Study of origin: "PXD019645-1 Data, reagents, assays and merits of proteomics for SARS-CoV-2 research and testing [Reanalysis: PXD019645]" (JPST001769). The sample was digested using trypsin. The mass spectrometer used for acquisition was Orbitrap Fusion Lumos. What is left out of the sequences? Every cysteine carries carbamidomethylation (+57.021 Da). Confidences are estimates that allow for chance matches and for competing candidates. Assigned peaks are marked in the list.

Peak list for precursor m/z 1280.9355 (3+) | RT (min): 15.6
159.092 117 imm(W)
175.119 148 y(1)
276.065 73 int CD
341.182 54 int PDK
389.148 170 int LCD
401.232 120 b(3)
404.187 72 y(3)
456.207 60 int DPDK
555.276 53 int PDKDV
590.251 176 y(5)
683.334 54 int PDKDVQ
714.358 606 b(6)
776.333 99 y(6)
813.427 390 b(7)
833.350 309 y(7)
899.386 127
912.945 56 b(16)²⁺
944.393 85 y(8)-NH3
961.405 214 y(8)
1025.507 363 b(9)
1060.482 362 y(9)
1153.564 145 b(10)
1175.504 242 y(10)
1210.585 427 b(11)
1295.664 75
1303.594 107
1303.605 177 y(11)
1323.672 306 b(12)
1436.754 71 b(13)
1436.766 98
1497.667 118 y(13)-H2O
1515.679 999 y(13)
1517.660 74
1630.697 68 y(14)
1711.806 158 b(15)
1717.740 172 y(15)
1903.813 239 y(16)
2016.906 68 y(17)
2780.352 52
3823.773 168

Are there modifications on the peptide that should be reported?
No, nothing to report.

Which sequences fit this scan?
IMRPTDVPDQGLLCDLLWSDPDKDVQGWGENDR (prob. 0.99)

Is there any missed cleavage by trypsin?
Cleavage did not occur after K23; the total is 1.

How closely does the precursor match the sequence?
The computed m/z is 1280.9367; the error is therefore -1.0 ppm.

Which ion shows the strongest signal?
m/z 1515.679 corresponds to y(13), i.e. the last 13 residues (PDKDVQGWGENDR), charge 1+.